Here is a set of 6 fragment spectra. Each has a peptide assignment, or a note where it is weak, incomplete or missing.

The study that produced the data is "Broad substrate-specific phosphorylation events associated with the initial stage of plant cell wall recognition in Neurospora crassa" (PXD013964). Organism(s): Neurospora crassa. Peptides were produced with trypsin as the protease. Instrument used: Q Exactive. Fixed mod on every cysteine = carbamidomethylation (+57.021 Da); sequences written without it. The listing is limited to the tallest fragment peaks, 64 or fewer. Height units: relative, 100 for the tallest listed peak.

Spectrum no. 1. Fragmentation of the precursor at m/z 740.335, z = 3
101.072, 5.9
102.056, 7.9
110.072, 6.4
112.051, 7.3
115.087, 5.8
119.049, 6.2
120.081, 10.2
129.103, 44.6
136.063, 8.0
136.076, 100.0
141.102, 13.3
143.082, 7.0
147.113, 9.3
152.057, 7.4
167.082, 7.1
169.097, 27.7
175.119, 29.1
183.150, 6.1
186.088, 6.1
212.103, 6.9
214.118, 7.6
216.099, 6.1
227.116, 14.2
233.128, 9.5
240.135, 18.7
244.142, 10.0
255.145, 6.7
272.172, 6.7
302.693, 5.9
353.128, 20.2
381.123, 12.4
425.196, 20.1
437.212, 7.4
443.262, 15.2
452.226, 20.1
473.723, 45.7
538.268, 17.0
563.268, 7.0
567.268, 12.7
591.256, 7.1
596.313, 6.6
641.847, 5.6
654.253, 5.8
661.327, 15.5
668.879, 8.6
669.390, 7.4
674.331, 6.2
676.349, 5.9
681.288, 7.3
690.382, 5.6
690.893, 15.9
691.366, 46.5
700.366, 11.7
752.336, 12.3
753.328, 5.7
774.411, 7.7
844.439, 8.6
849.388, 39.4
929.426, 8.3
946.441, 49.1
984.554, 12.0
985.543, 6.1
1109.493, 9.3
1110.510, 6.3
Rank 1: TS[Phospho]SANIVEAGVYPPANDNYR selected as M+1 0.45 or TSS[Phospho]ANIVEAGVYPPANDNYR selected as M+1 0.35 or T[Phospho]SSANIVEAGVYPPANDNYR selected as M+1 0.10
Localization is not certain.
Source protein: Annexin ANXC4 (NCU02139, Q7SE37)
Protein positions: 35-54
Protein's organism: Neurospora crassa
Peak identities, taking the likeliest candidate:
* 102.06 = imm(E)
* 136.08 = imm(Y)
* 175.12 = y1
* 425.20 = y7^2
* 452.23 = y3
* 473.72 = y8^2
* 654.25 = b6
* 681.29 = y5
* 752.34 = y6
* 753.33 = b7
* 849.39 = y7
* 929.43 = y8-NH3
* 946.44 = y8
* 1109.49 = b11

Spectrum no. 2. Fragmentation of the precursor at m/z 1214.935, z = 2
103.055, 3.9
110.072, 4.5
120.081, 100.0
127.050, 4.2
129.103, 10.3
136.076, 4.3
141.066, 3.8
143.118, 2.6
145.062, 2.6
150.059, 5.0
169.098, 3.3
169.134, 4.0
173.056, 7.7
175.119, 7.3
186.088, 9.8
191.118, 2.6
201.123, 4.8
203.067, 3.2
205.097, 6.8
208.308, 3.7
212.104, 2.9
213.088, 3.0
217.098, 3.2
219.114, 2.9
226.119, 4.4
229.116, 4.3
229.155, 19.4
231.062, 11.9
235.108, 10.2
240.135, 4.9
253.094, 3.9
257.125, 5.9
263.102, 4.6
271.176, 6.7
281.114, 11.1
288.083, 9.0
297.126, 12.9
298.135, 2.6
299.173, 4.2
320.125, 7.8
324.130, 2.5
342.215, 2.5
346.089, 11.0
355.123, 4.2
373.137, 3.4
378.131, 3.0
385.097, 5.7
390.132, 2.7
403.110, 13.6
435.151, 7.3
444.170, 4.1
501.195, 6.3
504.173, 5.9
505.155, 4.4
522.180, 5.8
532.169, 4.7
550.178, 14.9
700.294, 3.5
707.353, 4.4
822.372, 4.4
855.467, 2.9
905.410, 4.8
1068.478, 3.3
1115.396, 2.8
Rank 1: GGAIAEAHDT[Phospho]YDDDAFGDDDFM selected as M+1 0.90
PTMs: phosphorylation on T10
Calculated mass: 2426.8522 Da
Matched intensity: 48%
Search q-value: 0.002
Source protein: Eukaryotic translation initiation factor 3 subunit J (hcr-1, Q7S931)
Protein positions: 253-274
Protein's organism: Neurospora crassa
Peak identities:
* 110.07 = imm(H)
* 120.08 = imm(F)
* 136.08 = imm(Y)
* 150.06 = y1
* 186.09 = b3
* 271.18 = a4
* 288.08 = internal GDD
* 297.13 = y2
* 299.17 = b4
* 320.13 = internal FGD
* 324.13 = internal AHD
* 346.09 = internal DDD
* 378.13 = internal DDF
* 403.11 = internal GDDD
* 435.15 = internal FGDD
* 707.35 = b8
* 822.37 = b9
* 905.41 = b10-H3PO4
* 1068.48 = b11-H3PO4

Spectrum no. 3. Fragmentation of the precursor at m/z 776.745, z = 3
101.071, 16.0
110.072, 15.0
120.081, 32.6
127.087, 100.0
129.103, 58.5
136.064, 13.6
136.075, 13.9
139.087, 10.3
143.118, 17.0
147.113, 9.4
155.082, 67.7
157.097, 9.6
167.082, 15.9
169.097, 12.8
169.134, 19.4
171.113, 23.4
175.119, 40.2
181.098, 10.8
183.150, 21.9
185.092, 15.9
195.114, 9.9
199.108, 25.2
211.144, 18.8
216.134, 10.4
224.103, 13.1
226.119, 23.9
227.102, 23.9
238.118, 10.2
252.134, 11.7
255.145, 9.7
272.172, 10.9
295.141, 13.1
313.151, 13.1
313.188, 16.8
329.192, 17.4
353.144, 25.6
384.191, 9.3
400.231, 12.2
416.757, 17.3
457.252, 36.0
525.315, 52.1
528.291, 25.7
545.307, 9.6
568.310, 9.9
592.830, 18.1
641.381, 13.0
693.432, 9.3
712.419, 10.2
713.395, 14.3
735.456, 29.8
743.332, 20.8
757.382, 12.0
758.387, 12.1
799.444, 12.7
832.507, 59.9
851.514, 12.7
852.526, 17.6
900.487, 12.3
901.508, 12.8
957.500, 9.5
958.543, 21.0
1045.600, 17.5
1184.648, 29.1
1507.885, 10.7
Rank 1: GPPTGPSKPLLPEGS[Phospho]PPIPVGPR selected as M+1 0.95
PTMs: phosphorylation on S15
Calculated mass: 2326.2086 Da
Matched intensity: 60%
Source protein: SANT domain-containing protein (NCU10346, V5IN25)
Protein positions: 507-529
Protein's organism: Neurospora crassa
Peak identities:
* 127.09 = a2
* 129.10 = internal VG-CO
* 155.08 = b2
* 157.10 = internal VG
* 167.08 = internal PS-H2O
* 171.11 = internal PT-CO
* 175.12 = y1
* 181.10 = internal PT-H2O
* 183.15 = internal PL-CO
* 185.09 = internal PS
* 195.11 = internal PP
* 199.11 = internal PT
* 211.14 = internal PL
* 216.13 = internal SK
* 227.10 = internal PE
* 252.13 = b3
* 255.15 = y2-NH3
* 272.17 = y2
* 313.19 = internal PSK
* 329.19 = y3
* 416.76 = y8^2
* 525.32 = y5
* 568.31 = internal PTGPSK
* 592.83 = y12-H3PO4^2
* 735.46 = y7
* 832.51 = y8
* 958.54 = y10-H3PO4
* 1045.60 = b11
* 1184.65 = y12-H3PO4
* 1507.89 = y15-H3PO4

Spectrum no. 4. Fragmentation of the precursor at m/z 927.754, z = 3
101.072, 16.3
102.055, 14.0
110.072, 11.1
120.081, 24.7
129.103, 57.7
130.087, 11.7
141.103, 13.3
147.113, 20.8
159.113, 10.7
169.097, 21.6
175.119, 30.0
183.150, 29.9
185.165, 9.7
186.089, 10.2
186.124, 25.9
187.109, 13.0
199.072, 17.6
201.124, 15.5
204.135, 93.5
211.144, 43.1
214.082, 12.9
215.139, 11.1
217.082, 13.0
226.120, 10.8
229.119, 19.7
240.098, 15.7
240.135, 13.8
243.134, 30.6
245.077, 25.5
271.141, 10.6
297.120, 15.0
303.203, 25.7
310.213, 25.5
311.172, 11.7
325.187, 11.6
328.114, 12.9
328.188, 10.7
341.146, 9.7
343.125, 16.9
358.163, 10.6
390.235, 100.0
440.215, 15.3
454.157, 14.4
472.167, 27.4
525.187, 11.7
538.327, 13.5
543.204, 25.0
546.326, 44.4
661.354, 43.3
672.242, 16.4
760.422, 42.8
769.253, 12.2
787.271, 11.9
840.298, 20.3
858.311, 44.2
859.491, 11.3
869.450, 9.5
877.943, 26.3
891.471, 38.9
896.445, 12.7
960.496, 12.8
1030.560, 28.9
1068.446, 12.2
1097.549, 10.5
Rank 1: SGS[Phospho]EEAEDAPLVLDEQGNVVDGVSVGK selected as M+1 0.60 or S[Phospho]GSEEAEDAPLVLDEQGNVVDGVSVGK selected as M+1 0.35
Localization is not certain.
Source protein: DUF4604 domain-containing protein (NCU05688, Q7SBQ0)
Protein positions: 67-93
Protein's organism: Neurospora crassa
Peak identities, taking the likeliest candidate:
* 101.07 = imm(Q)
* 102.06 = imm(E)
* 129.10 = y1-H2O
* 130.09 = y1-NH3
* 141.10 = internal AP-CO
* 147.11 = y1
* 169.10 = internal AP
* 183.15 = internal PL-CO
* 186.09 = internal QG
* 186.12 = y2-H2O
* 187.11 = y2-NH3
* 201.12 = internal LD-CO
* 204.14 = y2
* 211.14 = internal PL
* 214.08 = b3-H3PO4
* 217.08 = internal ED-CO
* 229.12 = internal LD
* 245.08 = internal ED
* 271.14 = internal GNV
* 303.20 = y3
* 310.21 = internal PLV
* 328.19 = internal VLD
* 343.13 = b4-H3PO4
* 358.16 = internal LDE
* 390.24 = y4
* 472.17 = b5-H3PO4
* 538.33 = internal PLVLD
* 543.20 = b6-H3PO4
* 546.33 = y6
* 661.35 = y7
* 760.42 = y8
* 787.27 = b8-H3PO4
* 858.31 = b9-H3PO4
* 859.49 = y9
* 1030.56 = y11
* 1068.45 = b11-H3PO4
* 1097.55 = y22-NH3^2

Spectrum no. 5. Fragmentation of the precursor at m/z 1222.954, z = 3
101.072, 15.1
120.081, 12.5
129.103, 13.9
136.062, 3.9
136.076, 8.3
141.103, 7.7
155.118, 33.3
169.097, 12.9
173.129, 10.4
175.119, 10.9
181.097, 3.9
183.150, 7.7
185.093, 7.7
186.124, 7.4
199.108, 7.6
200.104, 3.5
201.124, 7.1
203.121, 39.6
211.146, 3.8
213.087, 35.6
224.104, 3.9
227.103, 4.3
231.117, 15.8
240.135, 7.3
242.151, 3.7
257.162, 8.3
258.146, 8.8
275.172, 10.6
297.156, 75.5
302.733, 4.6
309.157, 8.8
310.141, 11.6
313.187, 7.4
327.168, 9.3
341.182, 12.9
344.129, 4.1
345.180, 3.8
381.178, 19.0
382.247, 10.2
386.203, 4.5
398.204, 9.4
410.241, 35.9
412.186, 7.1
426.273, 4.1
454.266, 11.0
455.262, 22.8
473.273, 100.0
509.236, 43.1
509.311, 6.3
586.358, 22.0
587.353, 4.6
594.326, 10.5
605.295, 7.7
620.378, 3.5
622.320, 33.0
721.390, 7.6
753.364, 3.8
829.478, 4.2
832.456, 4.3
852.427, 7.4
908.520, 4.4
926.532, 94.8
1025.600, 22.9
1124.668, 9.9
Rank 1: VMPDPAQIPLPESSPSKDEELS[Phospho]LVVPGSVLPTQK selected as M+2 0.55 or VMPDPAQIPLPESS[Phospho]PSKDEELSLVVPGSVLPTQK selected as M+2 0.20 or VMPDPAQIPLPESSPS[Phospho]KDEELSLVVPGSVLPTQK selected as M+2 0.05 or VMPDPAQIPLPES[Phospho]SPSKDEELSLVVPGSVLPTQK selected as M+2 0.05
Localization is not certain.
Source protein: Protein stu-1 (stu-1, Q7S9L2)
Protein positions: 748-781
Protein's organism: Neurospora crassa
Peak identities, taking the likeliest candidate:
* 101.07 = imm(Q)
* 129.10 = y1-H2O
* 203.12 = a2
* 231.12 = b2
* 257.16 = y2-H2O
* 258.15 = y2-NH3
* 275.17 = y2
* 297.16 = internal PAQ
* 309.16 = internal PTQ-H2O
* 310.14 = internal PDP
* 313.19 = internal AQI
* 327.17 = internal PTQ
* 341.18 = internal VPGS
* 344.13 = internal MPD
* 381.18 = internal PDPA
* 410.24 = internal PAQI
* 412.19 = internal DPAQ
* 454.27 = internal PGSVL
* 455.26 = y4-H2O
* 473.27 = y4
* 509.24 = internal PDPAQ
* 586.36 = y5
* 620.38 = internal PAQIPL
* 622.32 = internal PDPAQI
* 829.48 = y8
* 852.43 = b8
* 908.52 = y9-H2O
* 926.53 = y9
* 1025.60 = y10
* 1124.67 = y11

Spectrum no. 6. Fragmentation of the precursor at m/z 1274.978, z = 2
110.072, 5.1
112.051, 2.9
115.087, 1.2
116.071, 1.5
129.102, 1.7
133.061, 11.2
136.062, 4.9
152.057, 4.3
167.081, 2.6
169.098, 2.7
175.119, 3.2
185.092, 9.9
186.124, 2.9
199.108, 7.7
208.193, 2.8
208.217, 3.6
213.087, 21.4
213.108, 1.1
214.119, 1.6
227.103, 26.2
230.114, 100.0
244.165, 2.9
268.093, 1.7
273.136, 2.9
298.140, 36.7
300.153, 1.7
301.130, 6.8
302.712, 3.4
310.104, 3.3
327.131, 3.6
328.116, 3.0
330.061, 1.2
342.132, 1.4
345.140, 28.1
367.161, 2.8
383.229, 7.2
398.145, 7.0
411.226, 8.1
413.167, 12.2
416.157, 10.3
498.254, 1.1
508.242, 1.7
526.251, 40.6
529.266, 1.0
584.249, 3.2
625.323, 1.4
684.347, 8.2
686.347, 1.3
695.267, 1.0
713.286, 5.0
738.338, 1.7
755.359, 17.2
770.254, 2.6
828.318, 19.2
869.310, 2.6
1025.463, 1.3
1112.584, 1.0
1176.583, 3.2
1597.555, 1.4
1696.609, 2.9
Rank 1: HYDPAEDPS[Phospho]DDDEEVPEAIDPN 0.99
PTMs: phosphorylation on S9
Calculated mass: 2547.9439 Da
Matched intensity: 80%
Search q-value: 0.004
Source protein: Glc8 protein (NCU08859, V5ILS5)
Protein positions: 145-166
Protein's organism: Neurospora crassa
Termini: one end was not made by the enzyme
Peak identities:
* 110.07 = imm(H)
* 133.06 = y1
* 169.10 = internal PA
* 199.11 = internal PE-CO
* 213.09 = y2-NH3
* 227.10 = internal PE
* 230.11 = y2
* 273.14 = a2
* 298.14 = internal PAE
* 301.13 = b2
* 327.13 = y3-H2O
* 328.12 = y3-NH3
* 342.13 = internal EDP
* 345.14 = y3
* 398.15 = b3-H2O
* 411.23 = internal PEAI
* 413.17 = internal DPAE
* 416.16 = b3
* 526.25 = internal PEAID
* 529.27 = y5
* 584.25 = b5
* 713.29 = b6
* 738.34 = y7-NH3
* 755.36 = y7
* 828.32 = b7
* 1597.56 = b14-H3PO4